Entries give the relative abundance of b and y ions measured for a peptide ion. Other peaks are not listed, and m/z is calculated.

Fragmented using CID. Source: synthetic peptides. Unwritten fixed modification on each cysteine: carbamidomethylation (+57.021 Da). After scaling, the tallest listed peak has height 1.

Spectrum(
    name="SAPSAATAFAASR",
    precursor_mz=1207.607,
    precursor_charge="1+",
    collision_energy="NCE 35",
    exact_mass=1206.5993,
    m_z=[1049.54, 865.45, 622.33, 875.43, 1033.49, 551.29, 794.42, 723.38, 804.39, 1120.57, 404.23, 586.28, 946.46, 657.32, 952.48, 485.24, 414.20, 343.16],
    h=[1.000, 0.418, 0.414, 0.335, 0.320, 0.292, 0.287, 0.265, 0.178, 0.173, 0.128, 0.127, 0.122, 0.115, 0.110, 0.059, 0.031, 0.007],
    assignment=["y11", "y9", "y6", "b10", "b12", "y5", "y8", "y7", "b9", "y12", "y4", "b7", "b11", "b8", "y10", "b6", "b5", "b4"]
)

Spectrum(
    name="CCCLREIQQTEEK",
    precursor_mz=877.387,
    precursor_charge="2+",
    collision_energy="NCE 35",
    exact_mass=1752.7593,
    m_z=[1120.47, 992.41, 1478.62, 1248.53, 1349.58, 1607.66, 762.36, 506.25, 750.28, 634.30, 804.33, 717.36, 1004.49, 276.16, 797.37, 675.29, 1160.59, 481.10, 624.77, 560.74, 1433.71, 879.33, 405.20, 739.81, 321.07, 1273.67, 440.17, 637.34, 594.18, 438.23],
    h=[1.000, 0.988, 0.873, 0.781, 0.369, 0.351, 0.290, 0.282, 0.229, 0.225, 0.223, 0.172, 0.154, 0.146, 0.139, 0.131, 0.116, 0.106, 0.100, 0.070, 0.065, 0.065, 0.056, 0.048, 0.043, 0.043, 0.036, 0.035, 0.034, 0.003],
    assignment=["b8", "b7", "b11", "b9", "b10", "b12", "y6", "y4", "b5", "y5", "b12++", "y11++", "y8", "y2", "y12++", "b10++", "y9", "b3", "b9++", "b8++", "y11", "b6", "y3", "b11++", "b2", "y10", "b6++", "y10++", "b4", "y7++"]
)

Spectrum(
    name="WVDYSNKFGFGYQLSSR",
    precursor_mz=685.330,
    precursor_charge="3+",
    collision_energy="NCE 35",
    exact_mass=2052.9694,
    m_z=[884.92, 827.40, 810.41, 934.45, 702.36, 590.33, 651.28, 651.30, 745.87, 462.27, 645.34, 753.39, 796.86, 853.40, 896.92, 564.25, 286.15, 732.83, 349.18, 520.75, 401.18, 765.32, 622.79, 940.44, 507.75, 893.42, 1014.50, 479.24, 549.26, 262.15, 957.48, 1040.48, 1161.57, 1097.51, 377.20, 295.67, 447.21, 1244.57, 1301.59, 1289.66],
    h=[1.000, 0.159, 0.110, 0.093, 0.092, 0.091, 0.084, 0.084, 0.073, 0.070, 0.069, 0.063, 0.061, 0.059, 0.059, 0.054, 0.052, 0.048, 0.039, 0.038, 0.037, 0.031, 0.030, 0.029, 0.027, 0.025, 0.023, 0.022, 0.022, 0.020, 0.020, 0.014, 0.013, 0.011, 0.011, 0.006, 0.006, 0.005, 0.005, 0.002],
    assignment=["y15++", "y14++", "y7", "y16++", "y12++", "y5", "b5", "b11++", "y13++", "y4", "y11++", "y6", "b13++", "b14++", "b15++", "b4", "b2", "b12++", "y3", "b8++", "b3", "b6", "b10++", "b16++", "y9++", "b7", "y9", "y8++", "b9++", "y2", "y8", "b8", "y10", "b9", "y6++", "y5++", "b7++", "b10", "b11", "y11"]
)